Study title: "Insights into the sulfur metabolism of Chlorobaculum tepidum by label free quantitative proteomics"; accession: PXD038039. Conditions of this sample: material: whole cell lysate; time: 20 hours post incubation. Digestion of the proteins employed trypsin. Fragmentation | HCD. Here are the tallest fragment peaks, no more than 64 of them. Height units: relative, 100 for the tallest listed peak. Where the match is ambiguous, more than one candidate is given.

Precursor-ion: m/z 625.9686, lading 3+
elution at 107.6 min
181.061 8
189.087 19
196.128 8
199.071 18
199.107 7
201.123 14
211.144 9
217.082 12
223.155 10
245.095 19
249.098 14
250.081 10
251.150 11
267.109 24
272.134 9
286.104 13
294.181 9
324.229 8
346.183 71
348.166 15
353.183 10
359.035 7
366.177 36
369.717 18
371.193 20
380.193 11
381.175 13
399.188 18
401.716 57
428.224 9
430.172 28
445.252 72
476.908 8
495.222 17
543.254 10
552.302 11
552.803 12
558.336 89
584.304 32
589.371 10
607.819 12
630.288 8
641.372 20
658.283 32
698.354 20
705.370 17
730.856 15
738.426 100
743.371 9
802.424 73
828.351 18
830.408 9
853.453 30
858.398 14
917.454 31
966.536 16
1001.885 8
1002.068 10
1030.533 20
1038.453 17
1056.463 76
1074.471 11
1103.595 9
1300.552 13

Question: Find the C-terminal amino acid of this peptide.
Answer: That is arginine (R).

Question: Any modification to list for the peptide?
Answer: Yes, it carries oxidation on M11.

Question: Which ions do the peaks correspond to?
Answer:
ion	m/z
y3 +GNR	346.18
y4 +V	445.25
y5 +L	558.34
y6 +M(+15.99)	705.37
y7 +P	802.42
y7²⁺	401.72
y8 +D	917.45
y9 +I	1030.53
y10²⁺ +H	584.30
y14²⁺	830.41
b2 +ES	217.08
b9	1074.47
y2-NH3	272.13
y4-NH3	428.22
y6-CH4SO	641.37
y7-CH4SO	738.43
y7-CH4SO²⁺	369.72
y8-CH4SO	853.45
y9-CH4SO	966.54
y10-CH4SO	1103.60
y10-CH4SO²⁺	552.30
b2-H2O	199.07
b3-H2O	286.10
b4-H2O	399.19
b7-H2O	828.35
b9-H2O	1056.46
b11-H2O	1300.55
a2	189.09
internal-SL	201.12
internal-HI-CO	223.16
internal-PM(+15.99)	245.10
internal-EH-H2O	249.10
internal-HI	251.15
internal-EH	267.11
internal-HID	366.18
internal-EHI	380.19
internal-YEH	430.17
internal-EHID	495.22
internal-LYEH	543.25
y10-CH4SO²⁺ 13C	552.80

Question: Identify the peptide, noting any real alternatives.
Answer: ESSLYEHIDPM(+15.99)LVGNR (0.99)

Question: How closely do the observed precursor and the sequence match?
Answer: The mass error is +0.4 ppm, as the calculated m/z is 625.9684.